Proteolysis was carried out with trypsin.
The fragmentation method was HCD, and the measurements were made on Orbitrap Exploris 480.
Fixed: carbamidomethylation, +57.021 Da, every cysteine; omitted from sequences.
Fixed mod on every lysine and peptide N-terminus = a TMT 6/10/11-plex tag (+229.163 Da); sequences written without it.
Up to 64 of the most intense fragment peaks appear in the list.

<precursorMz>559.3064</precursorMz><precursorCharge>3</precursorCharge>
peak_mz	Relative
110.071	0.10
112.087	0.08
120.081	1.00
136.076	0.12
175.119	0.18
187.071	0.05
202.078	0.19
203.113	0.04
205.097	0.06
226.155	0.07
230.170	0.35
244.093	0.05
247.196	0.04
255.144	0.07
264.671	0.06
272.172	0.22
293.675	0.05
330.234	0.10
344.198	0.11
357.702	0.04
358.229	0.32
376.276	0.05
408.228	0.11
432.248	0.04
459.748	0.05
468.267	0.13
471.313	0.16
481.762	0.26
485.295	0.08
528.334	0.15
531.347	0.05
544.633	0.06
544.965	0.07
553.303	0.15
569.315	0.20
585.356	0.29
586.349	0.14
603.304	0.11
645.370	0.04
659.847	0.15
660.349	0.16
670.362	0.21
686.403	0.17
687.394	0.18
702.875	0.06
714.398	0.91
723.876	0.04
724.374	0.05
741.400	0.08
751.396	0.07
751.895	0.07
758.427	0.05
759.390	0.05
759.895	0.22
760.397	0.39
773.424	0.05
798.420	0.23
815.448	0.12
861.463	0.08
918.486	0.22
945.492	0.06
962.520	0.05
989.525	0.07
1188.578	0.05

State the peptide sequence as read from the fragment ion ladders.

Converting the precursor at m/z 559.3064 (3+) to neutral mass gives 1674.897 Da.

Here is the y series, read from the C-terminus and starting from water plus a proton (19.018):
y1 175.119: +156.101 = R
y2 272.172: +97.053 = P
y4 485.295: +213.123 = tentatively G + R, or N + V, order unknown
y6 687.394: +202.099 = possibly T + T
y7 758.427: +71.033 = A
y8 815.448: +57.021 = G
y9 962.520: +147.072 = F
From the final y ion to the whole peptide (MH+): 713.38 = residues not identified by this step

Here is the b series, read from the N-terminus and starting from a proton (1.007):
b1 358.229: +357.222 = Q with the terminal +229.16
b2 471.313: +113.084 = L/I
b3 528.334: +57.021 = G
b4 585.356: +57.022 = G
b5 714.398: +129.042 = E
b6 861.463: +147.065 = F
b7 918.486: +57.023 = G
b8 989.525: +71.039 = A

The steps fix QLGGEFGA<202.099><213.123>PR, where a mass stands for residues that they leave open. Each L may be isoleucine.

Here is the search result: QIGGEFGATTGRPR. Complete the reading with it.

202.099: TT, 202.095 by calculation
213.123: GR, 213.123 by calculation
Peptide mass: 1674.900 Da (calculated).

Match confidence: almost certain, 99%
What each peak is:
- 112.087: R-NH3 immonium
- 120.081: F immonium
- 175.119: y1
- 187.071: GE internal
- 205.097: FG internal
- 230.170: tag ion
- 244.093: GGE internal
- 255.144: y2-NH3
- 272.172: y2
- 293.675: y5²⁺
- 330.234: a1
- 344.198: y6²⁺
- 358.229: b1
- 408.228: y8²⁺
- 468.267: y4-NH3
- 471.313: b2
- 481.762: y9²⁺
- 485.295: y4
- 528.334: b3
- 553.303: p-H2O³⁺
- 569.315: y5-NH3
- 585.356: b4
- 603.304: y12²⁺
- 659.847: y13²⁺
- 660.349: y13²⁺ 13C
- 670.362: y6-NH3
- 686.403: a5
- 687.394: y6
- 702.875: b12²⁺
- 714.398: b5
- 741.400: y7-NH3
- 751.396: b13²⁺
- 751.895: b13²⁺ 13C
- 758.427: y7
- 798.420: y8-NH3
- 815.448: y8
- 861.463: b6
- 918.486: b7
- 945.492: y9-NH3
- 962.520: y9
- 989.525: b8
- 1188.578: y12-NH3